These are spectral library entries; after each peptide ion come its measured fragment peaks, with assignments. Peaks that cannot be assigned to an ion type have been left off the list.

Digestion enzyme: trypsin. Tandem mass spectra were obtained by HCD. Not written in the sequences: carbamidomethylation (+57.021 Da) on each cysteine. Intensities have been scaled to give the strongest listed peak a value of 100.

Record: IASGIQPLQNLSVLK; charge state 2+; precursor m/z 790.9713
129.102 27.88% y1-H2O
147.113 14.22% y1
157.133 15.41% a2
185.128 24.61% b2
242.149 14.48% internal-IQ
258.144 20.69% internal-SGI
260.196 10.14% y2
272.159 7.90% b3
301.186 18.25% a4
311.170 14.36% b4-H2O
329.181 38.96% b4
339.202 9.47% internal-IQP
386.203 8.73% internal-SGIQ
414.272 20.10% a5
442.270 11.25% b5
446.297 10.88% y4
561.337 11.63% y10-H2O++
566.329 9.60% internal-PLQNL
673.423 10.63% y6
1011.619 100.00% y9
1122.654 28.56% y10-NH3
1139.680 17.09% y10
Confidence: 0.99

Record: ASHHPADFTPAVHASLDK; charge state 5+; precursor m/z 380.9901
141.102 23.58% internal-PA-CO
147.113 37.69% y1
169.097 35.18% internal-PA
209.102 15.28% internal-HA
262.140 21.41% y2
284.124 21.91% internal-PAD
296.135 13.51% b3
301.145 15.67% b6++
308.172 14.58% internal-AVH
335.679 30.25% y6++
358.659 100.00% b7++
420.732 16.56% y8++
432.191 20.26% b8++
433.194 36.40% b4
462.257 16.33% y4
469.258 43.78% y9++
670.350 25.06% y6
716.311 31.06% b7
Confidence: 0.99